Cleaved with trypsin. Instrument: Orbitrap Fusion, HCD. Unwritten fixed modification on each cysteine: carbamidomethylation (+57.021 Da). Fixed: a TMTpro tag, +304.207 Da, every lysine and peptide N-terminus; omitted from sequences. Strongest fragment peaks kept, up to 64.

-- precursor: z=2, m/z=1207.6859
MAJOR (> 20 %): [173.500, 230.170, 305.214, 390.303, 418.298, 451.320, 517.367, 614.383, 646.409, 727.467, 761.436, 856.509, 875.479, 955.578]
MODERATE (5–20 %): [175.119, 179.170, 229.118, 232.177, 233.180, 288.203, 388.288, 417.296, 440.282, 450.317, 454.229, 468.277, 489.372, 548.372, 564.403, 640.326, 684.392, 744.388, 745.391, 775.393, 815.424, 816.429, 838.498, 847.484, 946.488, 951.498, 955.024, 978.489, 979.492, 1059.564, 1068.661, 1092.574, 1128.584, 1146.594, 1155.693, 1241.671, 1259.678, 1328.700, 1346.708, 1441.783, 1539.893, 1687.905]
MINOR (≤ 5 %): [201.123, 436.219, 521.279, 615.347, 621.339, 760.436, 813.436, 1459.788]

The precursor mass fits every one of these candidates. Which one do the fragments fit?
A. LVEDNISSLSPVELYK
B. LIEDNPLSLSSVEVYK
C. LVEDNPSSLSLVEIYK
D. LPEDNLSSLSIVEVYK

C, namely LVEDNPSSLSLVEIYK.

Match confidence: 0.99
Matched peaks:
| m/z | ion |
|---|---|
| 201.12 | internal SL |
| 229.12 | internal VE |
| 305.21 | whole tag |
| 390.30 | a1 |
| 418.30 | b1 |
| 451.32 | y1 |
| 489.37 | a2 |
| 517.37 | b2 |
| 614.38 | y2 |
| 646.41 | b3 |
| 727.47 | y3 |
| 761.44 | b4 |
| 838.50 | y4-H2O |
| 847.48 | a5 |
| 856.51 | y4 |
| 875.48 | b5 |
| 955.58 | y5 |
| 1059.56 | b7 |
| 1068.66 | y6 |
| 1128.58 | b8-H2O |
| 1146.59 | b8 |
| 1155.69 | y7 |
| 1241.67 | b9-H2O |
| 1259.68 | b9 |
| 1328.70 | b10-H2O |
| 1346.71 | b10 |
| 1441.78 | b11-H2O |
| 1459.79 | b11 |
| 1539.89 | y11 |
| 1687.91 | b13 |